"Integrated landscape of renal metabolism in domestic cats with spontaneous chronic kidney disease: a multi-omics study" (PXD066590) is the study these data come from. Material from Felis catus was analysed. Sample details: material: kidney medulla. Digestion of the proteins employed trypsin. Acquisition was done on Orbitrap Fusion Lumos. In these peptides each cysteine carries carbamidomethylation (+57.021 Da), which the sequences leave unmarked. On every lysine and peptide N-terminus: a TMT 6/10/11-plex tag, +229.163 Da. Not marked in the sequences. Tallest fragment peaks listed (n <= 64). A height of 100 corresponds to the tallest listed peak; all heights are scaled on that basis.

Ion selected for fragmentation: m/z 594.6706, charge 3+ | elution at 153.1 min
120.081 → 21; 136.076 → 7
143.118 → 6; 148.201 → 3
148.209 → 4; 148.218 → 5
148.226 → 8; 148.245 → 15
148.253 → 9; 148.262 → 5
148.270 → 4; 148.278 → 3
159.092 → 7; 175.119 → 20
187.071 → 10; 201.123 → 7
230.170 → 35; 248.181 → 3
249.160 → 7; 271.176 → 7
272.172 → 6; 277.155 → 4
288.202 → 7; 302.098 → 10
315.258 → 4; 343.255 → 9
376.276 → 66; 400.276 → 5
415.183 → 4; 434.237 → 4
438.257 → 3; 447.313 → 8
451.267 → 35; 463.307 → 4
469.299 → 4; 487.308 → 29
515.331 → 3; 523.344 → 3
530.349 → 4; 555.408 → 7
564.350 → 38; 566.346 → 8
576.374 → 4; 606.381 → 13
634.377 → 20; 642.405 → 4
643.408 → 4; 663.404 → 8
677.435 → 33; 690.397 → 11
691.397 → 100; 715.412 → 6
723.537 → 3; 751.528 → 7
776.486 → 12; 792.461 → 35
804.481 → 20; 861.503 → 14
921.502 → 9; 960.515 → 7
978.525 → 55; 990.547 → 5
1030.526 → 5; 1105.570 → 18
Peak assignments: 175.119: y1 +R | 288.202: y2 +L | 451.267: y3 +Y | 564.350: y4 +L | 677.435: y5 +L | 792.461: y6 +D | 921.502: y7 +E | 978.525: y8 +G | 343.255: b1 +I | 400.276: b2 +G | 487.308: b3 +S | 634.377: b4 +F | 691.397: b5 +G | 804.481: b6 +L | 861.503: b7 +G | 990.547: b8 +E | 1105.570: b9 +D | 271.176: y2-NH3 | 434.237: y3-NH3 | 960.515: y8-H2O | 469.299: b3-H2O | 315.258: a1 | 606.381: a4 | 663.404: a5 | 776.486: a6 | 187.071: int. GE | 249.160: int. LY-CO | 277.155: int. LY | 302.098: int. GED | 415.183: int. LGED | 120.081: imm F | 136.076: imm Y | 230.170: intact tag
Possible sequences:
- IGSFGLGEDLLYLR - 0.99
Mods: only the fixed ones; Calculated monoisotopic mass: 1780.9926 Da; Precursor mass error: -1.5 ppm; Share of listed intensity explained: 72%; Bond coverage: 13 of 13; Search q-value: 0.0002; Protein match: acetyl-CoA carboxylase (ACACB, A0ABI8AE72); Protein positions: 1797-1810